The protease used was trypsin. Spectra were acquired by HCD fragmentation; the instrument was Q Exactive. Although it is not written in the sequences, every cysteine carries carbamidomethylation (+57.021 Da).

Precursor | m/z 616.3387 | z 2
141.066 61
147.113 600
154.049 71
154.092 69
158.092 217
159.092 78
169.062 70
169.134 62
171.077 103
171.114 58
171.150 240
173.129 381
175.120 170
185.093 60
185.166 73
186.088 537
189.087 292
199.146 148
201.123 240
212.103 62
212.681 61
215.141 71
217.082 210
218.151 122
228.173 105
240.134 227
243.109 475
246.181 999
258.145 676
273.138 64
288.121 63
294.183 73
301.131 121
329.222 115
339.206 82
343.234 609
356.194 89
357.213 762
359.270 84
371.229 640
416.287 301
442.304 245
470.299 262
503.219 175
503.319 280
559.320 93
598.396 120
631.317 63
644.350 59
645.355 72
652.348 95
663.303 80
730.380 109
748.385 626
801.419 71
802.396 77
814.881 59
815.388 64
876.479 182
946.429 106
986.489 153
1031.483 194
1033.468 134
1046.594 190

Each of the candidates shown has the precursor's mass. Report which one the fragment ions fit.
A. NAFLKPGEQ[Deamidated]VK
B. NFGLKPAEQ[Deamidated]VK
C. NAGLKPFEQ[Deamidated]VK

NAGLKPFEQ[Deamidated]VK, candidate C. Matched b and y ions: 6 for A, 4 for B and 10 for C.

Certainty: 95%
Peaks accounted for: 246.181 y2, 357.213 y3-18, 748.385 y6, 147.113 y1, 186.088 b2, 243.109 b3, 158.092 a2, 1046.594 y9, 876.479 y7, 986.489 b9, 730.380 y6-18, 228.173 y2-18, 559.320 y10^2, 356.194 b4, 169.062 b2-17